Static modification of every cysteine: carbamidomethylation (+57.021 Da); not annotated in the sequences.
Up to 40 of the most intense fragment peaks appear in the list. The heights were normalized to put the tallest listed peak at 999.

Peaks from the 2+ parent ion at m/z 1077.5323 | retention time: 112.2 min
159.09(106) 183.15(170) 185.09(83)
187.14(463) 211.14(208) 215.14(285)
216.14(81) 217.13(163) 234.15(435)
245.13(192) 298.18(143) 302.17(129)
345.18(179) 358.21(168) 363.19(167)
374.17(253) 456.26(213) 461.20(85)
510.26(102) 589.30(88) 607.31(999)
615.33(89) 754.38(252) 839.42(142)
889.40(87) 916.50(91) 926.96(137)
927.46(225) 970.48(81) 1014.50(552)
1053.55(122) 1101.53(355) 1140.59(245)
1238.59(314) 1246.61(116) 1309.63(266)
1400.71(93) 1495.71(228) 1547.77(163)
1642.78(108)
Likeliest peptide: TLSPLFWAHSPYFPFESK
Posterior probability: 90%
Formula: C107H144N22O26 | Monoisotopic mass: 2153.0622 Da | Precursor mass error: -5.6 ppm | Share of listed intensity explained: 92% | Backbone bonds with an ion: 13 of 17 | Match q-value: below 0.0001 | Source protein: Aldo-keto reductase (101746802, H9IVT6) | Species: Bombyx mori | Observed mass: 2153.050 Da | Residues whose order the peaks leave open: T1-L2, P4-L5, P11-Y12, S17-K18
Fragment assignments: 159.09 = W immonium | 183.15 = internal PL-CO | 185.09 = internal SP | 187.14 = a2 | 211.14 = internal PL | 215.14 = b2 | 216.14 = y2-H2O | 217.13 = internal FP-CO | 234.15 = y2 | 245.13 = internal FP | 298.18 = internal LSP | 302.17 = b3 | 345.18 = y3-H2O | 358.21 = internal PLF | 363.19 = y3 | 374.17 = internal PFE | 510.26 = y4 | 589.30 = y5-H2O | 607.31 = y5 | 615.33 = internal PLFWA | 754.38 = y6 | 916.50 = b8 | 926.96 = y15²⁺ | 927.46 = y15²⁺+i | 970.48 = y16²⁺ | 1014.50 = y8 | 1053.55 = b9 | 1101.53 = y9 | 1140.59 = b10 | 1238.59 = y10 | 1309.63 = y11 | 1400.71 = b12 | 1495.71 = y12 | 1547.77 = b13 | 1642.78 = y13

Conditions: Origin (species): Bombyx mori. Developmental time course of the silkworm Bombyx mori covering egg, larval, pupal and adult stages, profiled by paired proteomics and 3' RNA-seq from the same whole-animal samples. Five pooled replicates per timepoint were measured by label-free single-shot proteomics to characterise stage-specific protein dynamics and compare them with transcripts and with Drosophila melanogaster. Cleavage enzyme: trypsin. Setup: Orbitrap Exploris 480, HCD.